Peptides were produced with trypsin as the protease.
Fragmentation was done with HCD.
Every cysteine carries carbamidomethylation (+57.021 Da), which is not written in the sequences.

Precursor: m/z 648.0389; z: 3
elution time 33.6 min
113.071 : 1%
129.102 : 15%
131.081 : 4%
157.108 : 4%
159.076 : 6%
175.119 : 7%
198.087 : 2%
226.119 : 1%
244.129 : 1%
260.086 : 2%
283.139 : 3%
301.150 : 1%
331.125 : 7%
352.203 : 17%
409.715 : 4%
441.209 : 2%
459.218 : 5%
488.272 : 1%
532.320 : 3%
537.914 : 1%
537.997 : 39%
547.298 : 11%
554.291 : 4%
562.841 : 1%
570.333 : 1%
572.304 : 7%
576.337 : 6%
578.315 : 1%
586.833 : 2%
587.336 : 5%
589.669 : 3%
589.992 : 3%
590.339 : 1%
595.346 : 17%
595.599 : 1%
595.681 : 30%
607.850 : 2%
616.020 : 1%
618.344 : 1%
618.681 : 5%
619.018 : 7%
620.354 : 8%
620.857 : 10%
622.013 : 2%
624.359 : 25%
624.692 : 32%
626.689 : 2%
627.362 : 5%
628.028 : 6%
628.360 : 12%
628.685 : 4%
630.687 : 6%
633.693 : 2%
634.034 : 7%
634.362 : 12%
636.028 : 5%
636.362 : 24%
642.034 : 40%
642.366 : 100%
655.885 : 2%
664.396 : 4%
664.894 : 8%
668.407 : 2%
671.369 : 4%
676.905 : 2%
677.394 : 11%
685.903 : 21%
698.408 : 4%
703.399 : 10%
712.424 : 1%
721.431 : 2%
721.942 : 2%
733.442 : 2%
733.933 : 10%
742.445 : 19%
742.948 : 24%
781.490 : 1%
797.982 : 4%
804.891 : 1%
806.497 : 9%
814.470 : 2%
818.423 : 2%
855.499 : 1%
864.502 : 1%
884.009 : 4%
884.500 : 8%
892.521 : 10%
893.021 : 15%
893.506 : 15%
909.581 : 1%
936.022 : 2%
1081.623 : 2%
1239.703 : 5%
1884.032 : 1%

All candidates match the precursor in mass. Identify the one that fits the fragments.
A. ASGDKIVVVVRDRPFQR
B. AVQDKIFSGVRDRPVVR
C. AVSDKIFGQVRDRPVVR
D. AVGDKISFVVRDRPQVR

A, which is ASGDKIVVVVRDRPFQR. b and y ions matched: 23 for A, 3 for B, 6 for C and 7 for D.

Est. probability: 99%
Fragment matches: {"a2": 131.081, "y1-H2O": 157.108, "b2": 159.076, "y1": 175.119, "b3-H2O": 198.087, "internal DK": 244.129, "internal SGD": 260.086, "internal GDK": 301.150, "b4": 331.125, "y5++": 352.203, "y6++": 409.715, "b5-H2O": 441.209, "b5": 459.218, "y4": 547.298, "b6-H2O": 554.291, "b11++": 562.841, "b6": 572.304, "y14+++": 576.337, "y9-NH3++": 578.315, "y9++": 586.833, "y15+++": 595.346, "y15+++ 13C": 595.681, "b12++": 620.354, "b12++ 13C": 620.857, "y16+++": 624.359, "y16+++ 13C": 624.692, "y10-H2O++": 627.362, "y10++": 636.362, "prec-H2O+++": 642.034, "prec-NH3+++": 642.366, "b7": 671.369, "y11-H2O++": 676.905, "y11-NH3++": 677.394, "y11++": 685.903, "b13++": 698.408, "y5": 703.399, "y12-H2O++": 733.442, "y12-NH3++": 733.933, "y12++": 742.445, "y12++ 13C": 742.948, "y13-NH3++": 797.982, "y13++": 806.497, "y6": 818.423, "y14-NH3++": 855.499, "y15-NH3++": 884.009, "b16++": 884.500, "y15++": 892.521, "y15++ 13C": 893.021, "y16++": 936.022, "b12": 1239.703}